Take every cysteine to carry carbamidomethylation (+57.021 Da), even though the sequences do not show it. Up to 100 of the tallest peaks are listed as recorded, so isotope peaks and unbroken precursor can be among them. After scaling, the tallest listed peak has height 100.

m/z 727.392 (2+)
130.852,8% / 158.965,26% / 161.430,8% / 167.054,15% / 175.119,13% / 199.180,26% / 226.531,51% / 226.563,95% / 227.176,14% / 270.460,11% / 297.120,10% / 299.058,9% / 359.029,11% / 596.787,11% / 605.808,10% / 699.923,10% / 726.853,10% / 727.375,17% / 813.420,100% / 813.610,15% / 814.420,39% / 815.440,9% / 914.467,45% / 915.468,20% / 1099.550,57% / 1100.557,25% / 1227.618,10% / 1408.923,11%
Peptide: LLQGQTPEAQAAAR [90%]
PTMs: none | Explained intensity: 51% | Bond coverage: 5 of 13 | Precursor neutral mass: 1452.769 Da
Annotation:
175.119  y1
199.180  a2
227.176  b2
813.420  y8
814.420  y8 13C
914.467  y9
915.468  y9 13C
1099.550  y11
1100.557  y11 13C
1227.618  y12

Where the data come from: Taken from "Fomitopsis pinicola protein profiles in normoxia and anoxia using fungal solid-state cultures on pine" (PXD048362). Biological source: Fomitopsis pinicola. Digestion enzyme: trypsin. Acquisition was done on Orbitrap Exploris 480.